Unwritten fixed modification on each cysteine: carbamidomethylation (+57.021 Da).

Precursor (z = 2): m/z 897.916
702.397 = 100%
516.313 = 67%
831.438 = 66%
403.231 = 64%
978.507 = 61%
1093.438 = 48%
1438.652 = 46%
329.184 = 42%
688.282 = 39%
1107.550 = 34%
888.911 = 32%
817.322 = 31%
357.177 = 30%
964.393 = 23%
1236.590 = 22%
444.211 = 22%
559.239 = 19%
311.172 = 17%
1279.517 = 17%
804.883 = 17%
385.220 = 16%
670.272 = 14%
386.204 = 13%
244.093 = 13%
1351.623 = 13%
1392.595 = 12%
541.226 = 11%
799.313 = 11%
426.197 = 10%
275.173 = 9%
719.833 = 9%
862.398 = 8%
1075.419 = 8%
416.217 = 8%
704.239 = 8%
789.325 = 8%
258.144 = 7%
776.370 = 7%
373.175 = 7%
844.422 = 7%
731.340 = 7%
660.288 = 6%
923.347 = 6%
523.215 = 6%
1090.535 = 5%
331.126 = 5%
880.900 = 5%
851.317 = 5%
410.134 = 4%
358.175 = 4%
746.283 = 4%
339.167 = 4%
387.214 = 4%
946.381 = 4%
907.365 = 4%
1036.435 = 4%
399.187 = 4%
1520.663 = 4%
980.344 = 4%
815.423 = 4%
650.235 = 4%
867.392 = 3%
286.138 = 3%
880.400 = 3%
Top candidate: ADGISDEEFEWIQQK
Confidence in the match: high
Mods: none; Molecular formula: C79H115N19O29; Cleavages seen: 13 of 14; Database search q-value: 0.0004; Observed mass: 1793.817 Da; Order not fixed by the main ion series: Q14-K15
Peak assignments: 244.093 -> b3, 258.144 -> y2-NH3, 275.173 -> y2, 286.138 -> DGI internal, 329.184 -> a4, 339.167 -> b4-H2O, 357.177 -> b4, 373.175 -> DGIS internal, 385.220 -> y3-H2O, 386.204 -> y3-NH3, 403.231 -> y3, 416.217 -> a5, 426.197 -> b5-H2O, 444.211 -> b5, 516.313 -> y4, 541.226 -> b6-H2O, 559.239 -> b6, 660.288 -> a7, 670.272 -> b7-H2O, 688.282 -> b7, 702.397 -> y5, 719.833 -> y11 2+, 776.370 -> y12 2+, 789.325 -> a8, 799.313 -> b8-H2O, 804.883 -> y13 2+, 817.322 -> b8, 831.438 -> y6, 862.398 -> y14 2+, 888.911 -> prec-H2O 2+, 946.381 -> b9-H2O, 964.393 -> b9, 978.507 -> y7, 1075.419 -> b10-H2O, 1093.438 -> b10, 1107.550 -> y8, 1236.590 -> y9, 1279.517 -> b11, 1351.623 -> y10, 1392.595 -> b12, 1438.652 -> y11, 1520.663 -> b13

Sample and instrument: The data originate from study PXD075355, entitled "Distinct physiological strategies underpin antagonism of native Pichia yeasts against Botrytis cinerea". The study covers Pichia kudriavzevii and Pichia kluyveri. Sample conditions: material: cells from culture; treatment: mono-culture. The digest was prepared with trypsin. Instrument of acquisition: timsTOF Pro.